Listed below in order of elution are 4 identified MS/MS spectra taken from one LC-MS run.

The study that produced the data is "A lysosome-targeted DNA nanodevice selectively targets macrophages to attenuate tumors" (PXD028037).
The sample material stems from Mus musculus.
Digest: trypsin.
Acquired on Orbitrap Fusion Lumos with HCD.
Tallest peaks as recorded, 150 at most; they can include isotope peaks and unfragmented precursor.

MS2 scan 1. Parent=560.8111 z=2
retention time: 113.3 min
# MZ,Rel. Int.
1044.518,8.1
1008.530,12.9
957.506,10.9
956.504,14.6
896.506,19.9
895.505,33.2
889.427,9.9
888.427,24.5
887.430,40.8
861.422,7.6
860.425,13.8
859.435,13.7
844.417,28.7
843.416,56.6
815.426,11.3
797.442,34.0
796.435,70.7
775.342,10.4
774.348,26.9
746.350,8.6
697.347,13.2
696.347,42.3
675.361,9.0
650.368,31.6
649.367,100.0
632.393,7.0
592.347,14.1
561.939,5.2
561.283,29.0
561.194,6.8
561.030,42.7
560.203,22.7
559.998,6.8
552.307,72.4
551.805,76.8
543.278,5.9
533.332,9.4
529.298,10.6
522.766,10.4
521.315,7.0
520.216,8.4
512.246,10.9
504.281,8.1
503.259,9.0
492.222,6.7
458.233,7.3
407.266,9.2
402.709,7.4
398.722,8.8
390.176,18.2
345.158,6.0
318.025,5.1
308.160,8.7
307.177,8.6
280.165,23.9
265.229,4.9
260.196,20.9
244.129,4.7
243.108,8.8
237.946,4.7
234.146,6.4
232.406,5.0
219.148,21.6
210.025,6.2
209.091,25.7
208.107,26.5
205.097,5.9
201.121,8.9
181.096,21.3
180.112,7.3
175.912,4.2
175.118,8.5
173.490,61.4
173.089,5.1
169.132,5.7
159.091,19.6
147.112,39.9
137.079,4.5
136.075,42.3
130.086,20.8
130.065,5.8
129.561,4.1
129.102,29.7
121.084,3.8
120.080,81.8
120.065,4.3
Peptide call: QPVFGANFIK
Match probability: 99%
Fragment ions:
649.367  y6
120.080  F immonium
551.805  prec-H2O++
552.307  prec-H2O++ 13C
796.435  y7
843.416  b8-H2O
696.347  b7-H2O
147.112  y1
797.442  y7 13C
895.505  y8
650.368  y6 13C
129.102  y1-H2O
844.417  b8-H2O 13C
208.107  b2-H2O
209.091  b2-NH3
260.196  y2
130.086  y1-NH3
896.506  y8 13C
390.176  internal FGAN
956.504  b9-H2O
592.347  y5
697.347  b7-H2O 13C
957.506  b9-H2O 13C
512.246  b5-NH3
407.266  y3
243.108  internal GAN
398.722  y7++
308.160  b3-NH3
307.177  b3-H2O
504.281  y4-NH3
521.315  y4
205.097  internal FG
121.084  F immonium 13C

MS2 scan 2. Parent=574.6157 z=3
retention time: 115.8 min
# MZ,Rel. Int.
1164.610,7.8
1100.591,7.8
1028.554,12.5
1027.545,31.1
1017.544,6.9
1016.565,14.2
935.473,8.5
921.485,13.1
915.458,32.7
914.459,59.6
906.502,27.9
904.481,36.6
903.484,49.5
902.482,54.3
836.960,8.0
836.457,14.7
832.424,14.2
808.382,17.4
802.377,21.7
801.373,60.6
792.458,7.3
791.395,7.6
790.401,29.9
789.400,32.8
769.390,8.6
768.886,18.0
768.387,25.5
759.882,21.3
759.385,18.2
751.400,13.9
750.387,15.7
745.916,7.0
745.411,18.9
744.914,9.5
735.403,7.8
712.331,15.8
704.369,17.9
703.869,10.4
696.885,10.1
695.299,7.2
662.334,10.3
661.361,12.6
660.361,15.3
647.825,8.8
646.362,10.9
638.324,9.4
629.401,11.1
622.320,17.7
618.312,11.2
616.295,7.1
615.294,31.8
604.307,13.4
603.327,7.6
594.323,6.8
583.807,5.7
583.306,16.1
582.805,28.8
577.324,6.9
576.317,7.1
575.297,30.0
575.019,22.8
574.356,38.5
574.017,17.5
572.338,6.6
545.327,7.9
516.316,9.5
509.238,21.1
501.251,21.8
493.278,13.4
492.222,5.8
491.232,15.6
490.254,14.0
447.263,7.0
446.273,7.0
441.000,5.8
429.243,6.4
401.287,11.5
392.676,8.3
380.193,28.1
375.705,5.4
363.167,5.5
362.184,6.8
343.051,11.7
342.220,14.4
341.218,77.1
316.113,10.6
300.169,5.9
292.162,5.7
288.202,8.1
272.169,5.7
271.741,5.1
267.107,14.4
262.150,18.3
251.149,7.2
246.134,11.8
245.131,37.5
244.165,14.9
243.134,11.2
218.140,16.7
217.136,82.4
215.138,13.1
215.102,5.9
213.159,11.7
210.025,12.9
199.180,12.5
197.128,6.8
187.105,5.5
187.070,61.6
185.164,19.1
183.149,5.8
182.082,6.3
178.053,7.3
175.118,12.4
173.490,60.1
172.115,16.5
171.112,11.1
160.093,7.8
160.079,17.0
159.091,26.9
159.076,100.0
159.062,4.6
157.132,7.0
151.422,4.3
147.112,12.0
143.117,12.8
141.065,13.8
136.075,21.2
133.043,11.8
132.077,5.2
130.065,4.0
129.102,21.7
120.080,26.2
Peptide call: DAEIEHIIWNC[Carbamidomethyl]PPK
Match probability: 99%
Fragment ions:
159.076  a2
341.218  y3
187.070  b2
801.373  y6
914.459  y7
915.458  y7 13C
615.294  y5
1027.545  y8
582.805  y9++
380.193  internal IEH
159.091  W immonium
768.387  y12++
501.251  y4
129.102  y1-H2O
802.377  y6 13C
759.882  y12-NH3++
509.238  internal EIEH
759.385  y12-H2O++
768.886  y12++ 13C
808.382  b7
160.079  a2 13C
583.306  y9++ 13C
244.165  y2
342.220  y3 13C
493.278  internal IEHI
921.485  b8
1028.554  y8 13C
147.112  y1
133.043  C(cam) immonium
171.112  y3++
316.113  b3
703.869  y11++
638.324  y10-H2O++
769.390  y12++ 13C2
392.676  y6-NH3++
160.093  W immonium 13C
1164.610  y9
695.299  b6
616.295  y5 13C
362.184  internal IEH-H2O
583.807  y9++ 13C2

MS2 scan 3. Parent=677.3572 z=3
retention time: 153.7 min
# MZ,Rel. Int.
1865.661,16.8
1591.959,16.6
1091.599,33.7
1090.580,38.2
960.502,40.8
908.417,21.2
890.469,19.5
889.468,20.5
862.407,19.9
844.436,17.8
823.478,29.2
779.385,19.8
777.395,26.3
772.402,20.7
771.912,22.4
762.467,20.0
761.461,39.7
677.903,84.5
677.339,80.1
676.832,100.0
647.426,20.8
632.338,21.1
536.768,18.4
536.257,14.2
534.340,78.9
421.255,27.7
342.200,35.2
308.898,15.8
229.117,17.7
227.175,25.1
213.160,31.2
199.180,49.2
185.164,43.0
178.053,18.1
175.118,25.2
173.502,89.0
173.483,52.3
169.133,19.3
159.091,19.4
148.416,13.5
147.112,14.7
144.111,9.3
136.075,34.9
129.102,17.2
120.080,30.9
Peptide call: VIEVGNNDVDDVNIIVFR
Match probability: 90%
Fragment ions:
534.340  y4
185.164  a2
761.461  y6
1090.580  y9
342.200  b3
213.160  b2
120.080  F immonium
421.255  y3
175.118  y1
647.426  y5
762.467  y6 13C

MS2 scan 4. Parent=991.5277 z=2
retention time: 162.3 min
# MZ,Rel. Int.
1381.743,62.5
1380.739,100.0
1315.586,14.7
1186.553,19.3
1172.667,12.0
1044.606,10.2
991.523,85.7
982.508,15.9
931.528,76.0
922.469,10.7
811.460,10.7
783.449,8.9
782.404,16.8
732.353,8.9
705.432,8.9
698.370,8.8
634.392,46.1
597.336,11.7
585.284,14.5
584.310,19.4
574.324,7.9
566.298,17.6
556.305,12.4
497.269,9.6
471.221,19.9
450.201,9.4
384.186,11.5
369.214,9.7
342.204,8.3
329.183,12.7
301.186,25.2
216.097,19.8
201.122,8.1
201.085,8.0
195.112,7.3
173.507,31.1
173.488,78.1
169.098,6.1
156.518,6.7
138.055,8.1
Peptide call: TGGISSVPTLSSLNLFSSSK
Match probability: 90%
Fragment ions:
1380.739  y13
991.523  prec++
1381.743  y13 13C
301.186  a4
216.097  b3
584.310  b7-H2O
782.404  y7
982.508  y9
329.183  b4